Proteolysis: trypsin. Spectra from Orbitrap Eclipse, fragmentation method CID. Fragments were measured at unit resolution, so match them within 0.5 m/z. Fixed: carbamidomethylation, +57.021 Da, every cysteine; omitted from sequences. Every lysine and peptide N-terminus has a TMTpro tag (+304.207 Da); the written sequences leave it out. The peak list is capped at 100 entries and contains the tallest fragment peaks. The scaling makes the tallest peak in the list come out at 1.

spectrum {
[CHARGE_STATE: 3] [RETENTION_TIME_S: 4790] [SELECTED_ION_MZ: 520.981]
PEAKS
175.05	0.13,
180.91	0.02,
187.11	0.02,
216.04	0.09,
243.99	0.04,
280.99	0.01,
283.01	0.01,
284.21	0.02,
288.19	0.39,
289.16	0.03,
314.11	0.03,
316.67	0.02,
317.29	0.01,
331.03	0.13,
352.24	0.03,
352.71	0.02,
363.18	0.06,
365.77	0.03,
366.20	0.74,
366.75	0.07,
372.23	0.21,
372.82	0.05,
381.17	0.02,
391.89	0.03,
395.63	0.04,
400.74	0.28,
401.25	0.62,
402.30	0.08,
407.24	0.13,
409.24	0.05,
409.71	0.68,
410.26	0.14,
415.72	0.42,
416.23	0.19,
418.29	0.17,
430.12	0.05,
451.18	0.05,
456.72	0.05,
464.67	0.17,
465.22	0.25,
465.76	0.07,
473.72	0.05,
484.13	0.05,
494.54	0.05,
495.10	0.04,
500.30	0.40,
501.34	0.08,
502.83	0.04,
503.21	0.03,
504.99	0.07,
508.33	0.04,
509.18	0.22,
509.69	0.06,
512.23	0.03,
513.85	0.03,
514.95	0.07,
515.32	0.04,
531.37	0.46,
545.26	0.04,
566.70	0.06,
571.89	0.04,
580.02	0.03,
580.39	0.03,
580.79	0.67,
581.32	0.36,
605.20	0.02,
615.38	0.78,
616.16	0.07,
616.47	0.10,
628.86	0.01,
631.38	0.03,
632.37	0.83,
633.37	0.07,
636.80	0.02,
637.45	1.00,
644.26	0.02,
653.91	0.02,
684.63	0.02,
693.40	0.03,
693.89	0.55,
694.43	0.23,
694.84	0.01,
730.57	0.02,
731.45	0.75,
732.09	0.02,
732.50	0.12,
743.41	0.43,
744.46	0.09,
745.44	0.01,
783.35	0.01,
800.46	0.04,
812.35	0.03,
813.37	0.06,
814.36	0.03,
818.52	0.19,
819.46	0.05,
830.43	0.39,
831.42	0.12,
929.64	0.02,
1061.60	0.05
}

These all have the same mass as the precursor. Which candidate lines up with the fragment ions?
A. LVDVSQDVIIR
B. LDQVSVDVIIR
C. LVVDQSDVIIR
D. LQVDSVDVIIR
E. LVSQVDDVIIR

LVDVSQDVIIR, option A.

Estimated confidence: 99%
Fragment matches:
| m/z | ion |
|---|---|
| 175.05 | y1 |
| 288.19 | y2 |
| 372.23 | y6²⁺ |
| 400.74 | b5-H2O²⁺ |
| 401.25 | y3 |
| 402.30 | y3+i |
| 409.71 | b5²⁺ |
| 415.72 | y7²⁺ |
| 418.29 | b1 |
| 465.22 | y8²⁺ |
| 473.72 | b6²⁺ |
| 500.30 | y4 |
| 501.34 | y4+i |
| 531.37 | b7²⁺ |
| 580.79 | b8²⁺ |
| 615.38 | y5 |
| 632.37 | b3 |
| 633.37 | b3+i |
| 637.45 | b9²⁺ |
| 693.89 | b10²⁺ |
| 731.45 | b4 |
| 743.41 | y6 |
| 744.46 | y6+i |
| 800.46 | b5-H2O |
| 818.52 | b5 |
| 819.46 | b5+i |
| 830.43 | y7 |
| 831.42 | y7+i |
| 1061.60 | b7 |